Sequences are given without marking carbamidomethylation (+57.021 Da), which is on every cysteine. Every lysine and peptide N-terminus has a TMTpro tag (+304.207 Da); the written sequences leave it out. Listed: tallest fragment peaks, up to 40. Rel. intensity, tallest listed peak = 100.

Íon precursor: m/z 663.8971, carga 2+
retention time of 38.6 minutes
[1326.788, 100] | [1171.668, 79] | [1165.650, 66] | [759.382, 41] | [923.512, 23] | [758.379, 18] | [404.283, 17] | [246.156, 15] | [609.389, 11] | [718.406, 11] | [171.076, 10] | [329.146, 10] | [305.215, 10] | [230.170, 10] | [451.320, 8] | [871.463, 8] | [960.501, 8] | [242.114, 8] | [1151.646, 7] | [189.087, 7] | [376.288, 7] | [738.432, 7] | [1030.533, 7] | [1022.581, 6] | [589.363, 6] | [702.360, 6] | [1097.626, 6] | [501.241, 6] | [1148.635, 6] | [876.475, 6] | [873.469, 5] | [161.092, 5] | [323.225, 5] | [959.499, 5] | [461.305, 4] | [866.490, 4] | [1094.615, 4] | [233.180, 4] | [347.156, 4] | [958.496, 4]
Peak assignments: 451.320 [y1]; 609.389 [y3]; 738.432 [y4]; 866.490 [y6]; 923.512 [y7]; 404.283 [b1]; 461.305 [b2]; 589.363 [b4]; 718.406 [b5]; 876.475 [b7]; 376.288 [a1]; 1326.788 [precursor]; 305.215 [tag ion]
Best hit: VGGAEGTK
How sure: 99%
Calculated monoisotopic mass: 1325.7800 Da
Mass error: -0.3 ppm
Intensity explained: 37%
Bonds covered: 5 of 7
Order not shown by the fragments: G3-A4, G6-T7

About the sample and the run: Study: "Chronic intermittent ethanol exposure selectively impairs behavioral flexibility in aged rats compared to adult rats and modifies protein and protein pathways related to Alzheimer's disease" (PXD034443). Sample species: Rattus norvegicus. Sample details: material: hippocampus; time: young adult (8 weeks old at start); tmt mix: ethanol gavage and water gavage rats; fraction: 4. The peptides come from proteins digested with trypsin. Data were collected on Q Exactive HF.